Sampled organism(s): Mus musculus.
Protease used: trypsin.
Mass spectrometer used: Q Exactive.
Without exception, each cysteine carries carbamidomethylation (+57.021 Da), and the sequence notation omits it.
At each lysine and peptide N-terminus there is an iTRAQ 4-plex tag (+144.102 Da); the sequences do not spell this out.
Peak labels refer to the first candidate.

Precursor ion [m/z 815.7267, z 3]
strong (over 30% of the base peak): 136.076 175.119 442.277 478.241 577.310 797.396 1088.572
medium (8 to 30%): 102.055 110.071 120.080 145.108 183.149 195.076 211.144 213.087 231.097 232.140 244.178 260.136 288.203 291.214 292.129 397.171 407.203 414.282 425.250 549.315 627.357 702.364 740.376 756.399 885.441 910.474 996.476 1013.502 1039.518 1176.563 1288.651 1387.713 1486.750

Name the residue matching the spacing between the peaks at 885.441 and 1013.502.
The step is 128.061; glutamine (Q) has residue mass 128.059 and matches it.

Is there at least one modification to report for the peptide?
No, there is none to report.

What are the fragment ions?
[(175.119, "y1 +R"), (232.140, "y2 +G"), (442.277, "y4 +PL"), (627.357, "y6 +GQ"), (756.399, "y7 +E"), (885.441, "y8 +E"), (1013.502, "y9 +Q"), (1176.563, "y10 +Y"), (260.136, "b1 +D"), (407.203, "b2 +F"), (478.241, "b3 +A"), (577.310, "b4 +V"), (740.376, "b5 +Y"), (797.396, "b6 +G"), (910.474, "b7 +L"), (1039.518, "b8 +E"), (425.250, "y4-NH3"), (996.476, "y9-NH3"), (549.315, "a4"), (183.149, "internal PL-CO"), (211.144, "internal PL"), (213.087, "internal ET-H2O"), (231.097, "internal ET"), (292.129, "internal YQ"), (102.055, "E immonium"), (120.080, "F immonium"), (136.076, "Y immonium"), (145.108, "cleaved tag")]

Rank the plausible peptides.
DFAVYGLETEYQEEGQPLGR
Certainty: 99%
Runners-up: none